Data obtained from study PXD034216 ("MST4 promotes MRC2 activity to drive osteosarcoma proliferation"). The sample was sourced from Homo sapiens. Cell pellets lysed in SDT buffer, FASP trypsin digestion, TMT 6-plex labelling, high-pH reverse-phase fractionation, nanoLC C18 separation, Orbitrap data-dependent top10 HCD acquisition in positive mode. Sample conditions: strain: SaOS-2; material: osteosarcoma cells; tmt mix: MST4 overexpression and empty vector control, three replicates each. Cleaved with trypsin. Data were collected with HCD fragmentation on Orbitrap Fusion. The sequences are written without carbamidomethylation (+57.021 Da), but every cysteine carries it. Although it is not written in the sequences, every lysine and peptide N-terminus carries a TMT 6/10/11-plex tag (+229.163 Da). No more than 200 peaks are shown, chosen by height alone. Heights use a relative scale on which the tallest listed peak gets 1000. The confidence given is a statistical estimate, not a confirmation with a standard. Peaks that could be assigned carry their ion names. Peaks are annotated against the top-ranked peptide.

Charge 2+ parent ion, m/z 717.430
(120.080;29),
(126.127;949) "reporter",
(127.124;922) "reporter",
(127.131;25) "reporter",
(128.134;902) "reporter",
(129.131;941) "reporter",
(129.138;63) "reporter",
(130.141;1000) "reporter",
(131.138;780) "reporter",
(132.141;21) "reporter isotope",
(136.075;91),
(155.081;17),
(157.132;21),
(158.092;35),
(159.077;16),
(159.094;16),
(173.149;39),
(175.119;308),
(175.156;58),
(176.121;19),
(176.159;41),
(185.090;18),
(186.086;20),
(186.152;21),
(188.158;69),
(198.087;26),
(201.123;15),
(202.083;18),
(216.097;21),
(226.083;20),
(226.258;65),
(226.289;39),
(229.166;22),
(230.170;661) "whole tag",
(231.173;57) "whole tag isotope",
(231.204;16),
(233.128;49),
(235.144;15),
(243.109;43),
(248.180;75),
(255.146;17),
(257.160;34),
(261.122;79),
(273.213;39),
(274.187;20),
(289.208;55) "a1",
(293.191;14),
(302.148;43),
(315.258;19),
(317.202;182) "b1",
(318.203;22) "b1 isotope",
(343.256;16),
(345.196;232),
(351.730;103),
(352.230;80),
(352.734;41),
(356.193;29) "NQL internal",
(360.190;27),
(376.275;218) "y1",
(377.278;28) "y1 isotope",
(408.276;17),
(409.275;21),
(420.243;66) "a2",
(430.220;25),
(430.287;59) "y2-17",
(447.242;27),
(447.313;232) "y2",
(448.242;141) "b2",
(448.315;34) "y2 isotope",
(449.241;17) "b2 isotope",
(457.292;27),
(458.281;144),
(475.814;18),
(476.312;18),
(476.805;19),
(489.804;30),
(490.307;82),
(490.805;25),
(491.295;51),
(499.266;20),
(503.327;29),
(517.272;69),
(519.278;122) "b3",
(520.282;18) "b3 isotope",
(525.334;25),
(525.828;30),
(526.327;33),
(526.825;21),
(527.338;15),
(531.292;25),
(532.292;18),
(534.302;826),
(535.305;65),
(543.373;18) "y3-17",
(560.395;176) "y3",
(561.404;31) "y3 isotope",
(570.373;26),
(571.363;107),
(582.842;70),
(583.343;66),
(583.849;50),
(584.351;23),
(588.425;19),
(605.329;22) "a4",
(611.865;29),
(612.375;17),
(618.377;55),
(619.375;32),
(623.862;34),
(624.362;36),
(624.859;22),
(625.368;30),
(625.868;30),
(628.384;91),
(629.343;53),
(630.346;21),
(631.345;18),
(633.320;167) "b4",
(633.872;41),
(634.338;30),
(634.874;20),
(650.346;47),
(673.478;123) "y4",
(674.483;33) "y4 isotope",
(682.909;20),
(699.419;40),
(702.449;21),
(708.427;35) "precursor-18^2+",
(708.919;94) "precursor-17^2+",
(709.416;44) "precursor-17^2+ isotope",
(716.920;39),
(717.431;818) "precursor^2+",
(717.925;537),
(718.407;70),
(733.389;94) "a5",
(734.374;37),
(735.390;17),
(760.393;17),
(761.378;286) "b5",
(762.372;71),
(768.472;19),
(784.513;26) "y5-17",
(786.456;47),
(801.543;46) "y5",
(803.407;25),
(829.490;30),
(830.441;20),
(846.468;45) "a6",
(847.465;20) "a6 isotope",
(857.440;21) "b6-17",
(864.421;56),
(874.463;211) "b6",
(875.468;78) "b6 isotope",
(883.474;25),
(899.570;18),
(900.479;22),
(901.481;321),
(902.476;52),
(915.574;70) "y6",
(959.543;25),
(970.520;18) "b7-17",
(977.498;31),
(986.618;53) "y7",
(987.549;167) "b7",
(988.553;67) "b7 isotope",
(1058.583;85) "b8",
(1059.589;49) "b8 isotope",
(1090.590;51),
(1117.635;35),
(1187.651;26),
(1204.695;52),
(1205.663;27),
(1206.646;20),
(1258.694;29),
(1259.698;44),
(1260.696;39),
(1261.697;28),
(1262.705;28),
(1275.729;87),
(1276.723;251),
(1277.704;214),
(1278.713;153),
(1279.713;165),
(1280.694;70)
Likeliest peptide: SMANQLLAK - firm, 99%
Mods: only the fixed ones | Formula: C57[13C]8H114N14[15N]2O17S | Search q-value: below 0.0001 | Protein match: [F-actin]-monooxygenase MICAL2 (MICAL2, O94851) | Position in protein: 717-725 | Precursor neutral mass: 1432.845 Da | Stretches of unproven order: none